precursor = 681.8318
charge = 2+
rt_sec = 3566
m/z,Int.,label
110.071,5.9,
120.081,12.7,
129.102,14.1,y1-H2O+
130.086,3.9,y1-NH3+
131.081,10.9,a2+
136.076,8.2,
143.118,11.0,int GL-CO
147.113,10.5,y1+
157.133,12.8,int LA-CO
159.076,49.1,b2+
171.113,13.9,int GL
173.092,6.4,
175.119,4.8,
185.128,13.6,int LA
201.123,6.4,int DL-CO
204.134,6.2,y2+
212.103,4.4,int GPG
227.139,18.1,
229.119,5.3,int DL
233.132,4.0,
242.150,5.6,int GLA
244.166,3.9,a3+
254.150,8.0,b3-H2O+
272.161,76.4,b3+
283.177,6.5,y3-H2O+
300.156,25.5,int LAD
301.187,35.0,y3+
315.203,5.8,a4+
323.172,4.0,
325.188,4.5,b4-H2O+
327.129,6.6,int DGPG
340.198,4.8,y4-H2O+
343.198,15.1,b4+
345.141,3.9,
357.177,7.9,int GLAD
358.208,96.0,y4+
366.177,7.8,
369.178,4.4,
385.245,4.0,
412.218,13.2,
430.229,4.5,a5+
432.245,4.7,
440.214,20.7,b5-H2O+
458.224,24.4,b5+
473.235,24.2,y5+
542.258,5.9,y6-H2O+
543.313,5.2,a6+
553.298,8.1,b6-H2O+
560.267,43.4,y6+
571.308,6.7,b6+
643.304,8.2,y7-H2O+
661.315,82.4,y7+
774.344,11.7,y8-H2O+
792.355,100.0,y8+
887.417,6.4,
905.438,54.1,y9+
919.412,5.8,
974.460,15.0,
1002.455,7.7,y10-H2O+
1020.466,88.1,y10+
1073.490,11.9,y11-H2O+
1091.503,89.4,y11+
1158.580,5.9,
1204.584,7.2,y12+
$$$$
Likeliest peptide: TGLADLMTSDGPGK (high)
Mods: none
Chemical formula: C56H95N15O22S
Calculated monoisotopic mass: 1361.6497 Da
Precursor error: -0.5 ppm
Bonds covered: 12 of 13
Residues whose order the peaks leave open: T1-G2

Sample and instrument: Proteolysis: trypsin. Fragmentation was carried out by HCD, with Orbitrap Exploris 480 as the instrument.